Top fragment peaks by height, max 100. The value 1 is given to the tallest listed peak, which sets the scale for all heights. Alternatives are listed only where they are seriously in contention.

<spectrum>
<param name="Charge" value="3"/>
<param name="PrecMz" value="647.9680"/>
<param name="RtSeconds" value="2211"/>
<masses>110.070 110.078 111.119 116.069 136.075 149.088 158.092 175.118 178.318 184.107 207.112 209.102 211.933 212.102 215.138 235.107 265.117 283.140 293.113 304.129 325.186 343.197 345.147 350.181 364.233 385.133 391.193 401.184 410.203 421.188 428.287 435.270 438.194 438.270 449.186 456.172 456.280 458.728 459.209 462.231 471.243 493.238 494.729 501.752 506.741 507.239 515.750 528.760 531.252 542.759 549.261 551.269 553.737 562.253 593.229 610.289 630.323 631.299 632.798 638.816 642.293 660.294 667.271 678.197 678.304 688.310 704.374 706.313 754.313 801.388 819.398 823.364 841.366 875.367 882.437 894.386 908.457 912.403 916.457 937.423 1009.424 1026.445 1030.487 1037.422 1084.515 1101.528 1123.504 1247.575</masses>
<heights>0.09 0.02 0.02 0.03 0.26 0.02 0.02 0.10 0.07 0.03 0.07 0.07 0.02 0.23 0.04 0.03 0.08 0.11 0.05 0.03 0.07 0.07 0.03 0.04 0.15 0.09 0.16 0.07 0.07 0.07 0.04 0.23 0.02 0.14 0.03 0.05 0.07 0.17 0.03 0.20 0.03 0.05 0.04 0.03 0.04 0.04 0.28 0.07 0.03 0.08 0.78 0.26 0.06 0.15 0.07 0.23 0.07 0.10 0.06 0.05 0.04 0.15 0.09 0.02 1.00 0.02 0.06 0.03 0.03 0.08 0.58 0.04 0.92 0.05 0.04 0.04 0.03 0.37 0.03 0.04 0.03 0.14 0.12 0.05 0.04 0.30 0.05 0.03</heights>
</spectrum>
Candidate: ILHAPGDDPNAYESASER
Probability correct: 99%
Mods: none | Formula: C82H124N24O31 | Theoretical neutral mass: 1940.8864 Da | Explained intensity: 80% | Backbone bonds with an ion: 12 of 17 | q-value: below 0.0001 | Specificity: one end was not made by the enzyme | Residues whose order the peaks leave open: I1-H3, P5-D7, S16-E17
Assigned peaks:
imm. H: 110.070
imm. Y: 136.075
y1-NH3: 158.092
y1: 175.118
int PN-CO: 184.107
int AY-CO: 207.112
int HA: 209.102
int PN: 212.102
int AY: 235.107
int YE-CO: 265.117
int PNA: 283.140
int YE: 293.113
b3: 364.233
int PGDD: 385.133
y3: 391.193
b8++: 410.203
y7++: 421.188
b4: 435.270
b9++: 458.728
y4: 462.231
b10-H2O++: 506.741
b10-NH3++: 507.239
b10++: 515.750
y5-H2O: 531.252
b11-NH3++: 542.759
y5: 549.261
b11++: 551.269
y10-NH3++: 553.737
y10++: 562.253
b12++: 632.798
p-NH3+++: 642.293
y6-H2O: 660.294
y6: 678.304
b13-H2O++: 688.310
b7: 704.374
y14++: 754.313
b8-H2O: 801.388
b8: 819.398
y7-H2O: 823.364
y7: 841.366
y8-H2O: 894.386
y8: 912.403
b9: 916.457
y9-NH3: 1009.424
y9: 1026.445
b10: 1030.487
b11: 1101.528
y10: 1123.504
b12-NH3: 1247.575

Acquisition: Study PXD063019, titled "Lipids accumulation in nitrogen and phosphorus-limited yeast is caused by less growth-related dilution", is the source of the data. The study's record names Yarrowia lipolytica and Rhodotorula toruloides. Sample details: strain: IFO0880; material: cells; method: label-free data-dependent acquisition, Orbitrap Fusion Lumos. Protease used: trypsin. Fragmentation type: HCD.